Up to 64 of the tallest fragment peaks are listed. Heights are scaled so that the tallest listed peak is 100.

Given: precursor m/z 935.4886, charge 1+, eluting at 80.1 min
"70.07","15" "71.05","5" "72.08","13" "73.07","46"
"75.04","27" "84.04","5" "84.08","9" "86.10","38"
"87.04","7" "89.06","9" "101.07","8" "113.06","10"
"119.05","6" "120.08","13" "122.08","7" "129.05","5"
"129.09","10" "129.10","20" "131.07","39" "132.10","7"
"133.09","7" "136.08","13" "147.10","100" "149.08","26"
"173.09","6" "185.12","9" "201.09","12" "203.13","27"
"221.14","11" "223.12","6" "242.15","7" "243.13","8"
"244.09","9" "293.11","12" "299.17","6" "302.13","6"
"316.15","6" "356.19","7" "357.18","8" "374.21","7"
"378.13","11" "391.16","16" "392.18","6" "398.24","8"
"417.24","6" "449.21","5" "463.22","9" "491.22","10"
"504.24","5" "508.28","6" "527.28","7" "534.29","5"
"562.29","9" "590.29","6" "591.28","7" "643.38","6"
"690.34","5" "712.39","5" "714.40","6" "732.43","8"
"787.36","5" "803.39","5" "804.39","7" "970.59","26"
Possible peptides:
1) YEVGLQNL (confidence 0.99)
Mods: none; Molecular formula: C42H66N10O14; Matched intensity: 20%; Bonds covered: 6 of 7; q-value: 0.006; From protein: ATPase MORC2 (MORC2, Q9Y6X9); Protein positions: 954-961; Protein's organism: Homo sapiens; Measured neutral mass: 934.481 Da
Fragment matches:
"70.07","15" [unknown] "71.05","5" [unknown] "72.08","13" [imm. V] "73.07","46" [unknown]
"75.04","27" [unknown] "84.04","5" [imm. E-H2O] "84.08","9" [unknown] "86.10","38" [imm. L/I]
"87.04","7" [unknown] "89.06","9" [unknown] "101.07","8" [imm. Q] "113.06","10" [unknown]
"119.05","6" [unknown] "120.08","13" [unknown] "122.08","7" [unknown] "129.05","5" [unknown]
"129.09","10" [unknown] "129.10","20" [unknown] "131.07","39" [unknown] "132.10","7" [y1]
"133.09","7" [unknown] "136.08","13" [imm. Y] "147.10","100" [unknown] "149.08","26" [unknown]
"173.09","6" [unknown] "185.12","9" [unknown] "201.09","12" [unknown] "203.13","27" [unknown]
"221.14","11" [unknown] "223.12","6" [unknown] "242.15","7" [unknown] "243.13","8" [unknown]
"244.09","9" [unknown] "293.11","12" [b2] "299.17","6" [unknown] "302.13","6" [unknown]
"316.15","6" [unknown] "356.19","7" [unknown] "357.18","8" [unknown] "374.21","7" [y3]
"378.13","11" [unknown] "391.16","16" [unknown] "392.18","6" [b3] "398.24","8" [unknown]
"417.24","6" [unknown] "449.21","5" [b4] "463.22","9" [unknown] "491.22","10" [unknown]
"504.24","5" [unknown] "508.28","6" [unknown] "527.28","7" [y5-NH3] "534.29","5" [unknown]
"562.29","9" [b5] "590.29","6" [unknown] "591.28","7" [unknown] "643.38","6" [y6]
"690.34","5" [b6] "712.39","5" [unknown] "714.40","6" [unknown] "732.43","8" [unknown]
"787.36","5" [b7-NH3] "803.39","5" [unknown] "804.39","7" [b7] "970.59","26" [unknown]

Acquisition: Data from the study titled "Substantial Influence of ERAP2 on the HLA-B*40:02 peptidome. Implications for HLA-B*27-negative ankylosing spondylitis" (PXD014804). Sample from Homo sapiens. Conditions of this sample: strain: HMy2.C1R transfected with HLA-B*40:02; material: B lymphoblastoid cells; extract: HLA class I-bound peptides (W6/32 immunoaffinity, acid elution). The peptides under study were measured in the absence of a protease digestion step. Instrument = Q Exactive; fragmentation = HCD.